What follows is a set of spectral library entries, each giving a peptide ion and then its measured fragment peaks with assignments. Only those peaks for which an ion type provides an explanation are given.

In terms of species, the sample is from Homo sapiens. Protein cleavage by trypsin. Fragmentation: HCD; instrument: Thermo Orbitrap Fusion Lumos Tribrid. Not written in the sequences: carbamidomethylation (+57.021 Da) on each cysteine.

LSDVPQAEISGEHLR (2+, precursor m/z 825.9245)
101.070 [105] [immonium Q]
110.071 [218] [immonium H]
175.120 [233] [y1]
201.124 [111] [b2]
226.118 [399] [internal-PQ]
297.154 [166] [internal-PQA]
298.139 [390] [b3-18]
316.150 [684] [b3]
425.264 [142] [y3]
426.198 [213] [internal-PQAE]
618.821 [275] [y11(2+)]
698.358 [401] [y6]
811.445 [297] [y7]
940.485 [239] [y8]
1011.520 [448] [y9]
1236.630 [999] [y11]
Posterior probability: 0.99

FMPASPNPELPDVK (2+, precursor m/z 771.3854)
120.081 [240] [immonium F]
129.102 [137] [y1-18]
130.086 [88] [y1-17]
147.113 [207] [y1]
238.118 [126] [internal-PAS-18]
246.181 [489] [y2]
251.121 [592] [a2]
256.129 [656] [internal-PAS]
279.118 [119] [b2]
312.156 [155] [internal-PDV]
340.186 [278] [internal-PEL]
361.210 [67] [y3]
399.222 [75] [y7(2+)]
438.200 [239] [internal-PNPE]
458.261 [999] [y4]
467.226 [195] [internal-PASPN]
551.283 [262] [internal-PNPEL]
552.270 [275] [internal-PELPD]
571.343 [262] [y5]
623.335 [81] [y12-18(2+)]
797.440 [884] [y7]
911.480 [137] [y8]
1008.536 [496] [y9]
1095.570 [209] [y10]
1166.614 [85] [y11]
1263.644 [90] [y12]
Posterior probability: 0.99

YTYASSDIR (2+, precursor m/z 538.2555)
86.096 [513] [immonium L/I]
136.075 [999] [immonium Y]
175.118 [345] [y1]
207.113 [87] [internal-YA-28]
235.109 [40] [internal-YA]
237.123 [311] [a2]
247.107 [99] [b2-18]
265.118 [111] [b2]
271.175 [58] [y2-17]
288.202 [561] [y2]
336.155 [38] [internal-TYA]
577.293 [234] [y5]
648.330 [211] [y6]
811.391 [211] [y7]
912.443 [56] [y8]
Posterior probability: 0.99